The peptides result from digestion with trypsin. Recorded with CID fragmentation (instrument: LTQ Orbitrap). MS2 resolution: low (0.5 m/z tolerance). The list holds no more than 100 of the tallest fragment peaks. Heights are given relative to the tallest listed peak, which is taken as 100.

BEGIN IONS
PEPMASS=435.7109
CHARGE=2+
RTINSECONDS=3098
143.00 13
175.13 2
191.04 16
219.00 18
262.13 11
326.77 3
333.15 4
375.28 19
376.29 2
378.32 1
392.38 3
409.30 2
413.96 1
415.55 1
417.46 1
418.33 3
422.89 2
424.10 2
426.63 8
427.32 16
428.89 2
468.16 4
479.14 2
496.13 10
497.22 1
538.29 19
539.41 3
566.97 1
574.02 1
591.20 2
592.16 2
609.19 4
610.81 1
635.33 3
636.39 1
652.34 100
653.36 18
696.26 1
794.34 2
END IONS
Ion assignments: y1 = 175.13; y2 = 262.13; y3 = 375.28; y4 = 538.29; y5 = 652.34; y5²⁺ = 326.77; y6²⁺ = 392.38; b2 = 219.00; b3 = 333.15; b4 = 496.13; b5 = 609.19; b6 = 696.26; y5-NH3 = 635.33; a2 = 191.04; a4 = 468.16; precursor-H2O²⁺ = 426.63; y3 M+1 = 376.29; b4 M+1 = 497.22; y4 M+1 = 539.41; y5-NH3 M+1 = 636.39; y5 M+1 = 653.36
Likeliest peptide: SMNYISR
Conf.: confident
Modifications: none | Elemental formula: C36H59N11O12S | Calculated monoisotopic mass: 869.4065 Da | Backbone bonds with an ion: 6 of 6 | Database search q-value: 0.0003 | Neutral mass: 869.407 Da